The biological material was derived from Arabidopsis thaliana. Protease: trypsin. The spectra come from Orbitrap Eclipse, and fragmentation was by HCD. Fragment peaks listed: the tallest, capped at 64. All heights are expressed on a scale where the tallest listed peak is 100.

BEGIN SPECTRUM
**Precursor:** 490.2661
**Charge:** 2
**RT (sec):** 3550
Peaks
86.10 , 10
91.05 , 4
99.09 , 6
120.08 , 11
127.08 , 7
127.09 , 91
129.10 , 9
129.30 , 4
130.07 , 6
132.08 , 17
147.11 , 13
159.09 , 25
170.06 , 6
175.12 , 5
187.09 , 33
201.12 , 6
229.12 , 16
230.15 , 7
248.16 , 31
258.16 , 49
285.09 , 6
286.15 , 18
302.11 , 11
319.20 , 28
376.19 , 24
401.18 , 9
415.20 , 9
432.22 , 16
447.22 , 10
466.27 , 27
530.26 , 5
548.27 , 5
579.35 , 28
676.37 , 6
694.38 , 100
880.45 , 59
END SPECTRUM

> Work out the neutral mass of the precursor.
It comes to 978.518 Da, via (m/z − 1.00728) × 2.

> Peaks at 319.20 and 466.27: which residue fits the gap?
A residue mass of 147.07, that of phenylalanine (F), matches the observed gap of 147.07.

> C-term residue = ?
That is lysine (K).

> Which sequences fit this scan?
VWDLFATK (near certain)

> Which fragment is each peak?
ion	m/z
y6	694.38
y7	880.45
a2	258.16
y2	248.16
y5	579.35
y3	319.20
y4	466.27
W immonium	159.09
int. DLF	376.19
b2	286.15
y7-NH3²⁺	432.22
int. DL	229.12
y1	147.11
F immonium	120.08
int. WD	302.11
int. DLFA	447.22
L/I immonium	86.10
int. WDL	415.20
y1-H2O	129.10
b3	401.18
y2-H2O	230.15
int. DL-CO	201.12
y6-H2O	676.37

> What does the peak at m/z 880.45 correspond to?
m/z 880.45 = y7; the last 7 residues (WDLFATK), charge 1+.

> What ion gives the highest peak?
The signal at m/z 694.38 corresponds to y6, namely the last 6 residues (DLFATK), charge 1+.

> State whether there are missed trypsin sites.
Zero.

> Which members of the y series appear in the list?
y1, y2, y3, y4, y5, y6 and y7.